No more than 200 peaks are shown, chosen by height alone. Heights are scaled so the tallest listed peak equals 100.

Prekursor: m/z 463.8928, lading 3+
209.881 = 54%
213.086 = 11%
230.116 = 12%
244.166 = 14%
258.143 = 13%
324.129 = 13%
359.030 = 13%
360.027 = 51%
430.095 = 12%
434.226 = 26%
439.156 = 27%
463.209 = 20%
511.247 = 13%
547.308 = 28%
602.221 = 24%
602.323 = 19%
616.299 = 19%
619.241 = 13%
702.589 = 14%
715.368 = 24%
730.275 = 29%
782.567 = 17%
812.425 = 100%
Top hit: GHEDYQILGTEK (prob. 0.50); alternatively GHEDYQIIGTEK (prob. 0.50)
The sequence fits with Ile and with Leu.
Neutral mass: 1388.657 Da
What each peak is for the leading candidate: 434.226 is y4, 547.308 is y5, 324.129 is b3, 439.156 is b4, 602.221 is b5, 730.275 is b6, 258.143 is y2-H2O

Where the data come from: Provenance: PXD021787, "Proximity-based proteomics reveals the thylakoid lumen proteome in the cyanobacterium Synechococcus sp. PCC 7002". The study's record names Synechococcus sp. and Picosynechococcus sp. PCC 7002. Recorded for this sample: strain: PCC 7002; material: cells; medium: A+ medium, 37 °C, continuous light; treatment: biotin-phenol 2.5 mM 30 min then H2O2 10 mM 1 min (APEX2 labelling); extract: streptavidin enrichment of biotinylated proteins, on-bead trypsin digest. The proteins had been digested by trypsin. The spectra were recorded on Q Exactive HF-X. These are deconvoluted peaks, so an ion of higher charge, the precursor included, can appear at its 1+ m/z.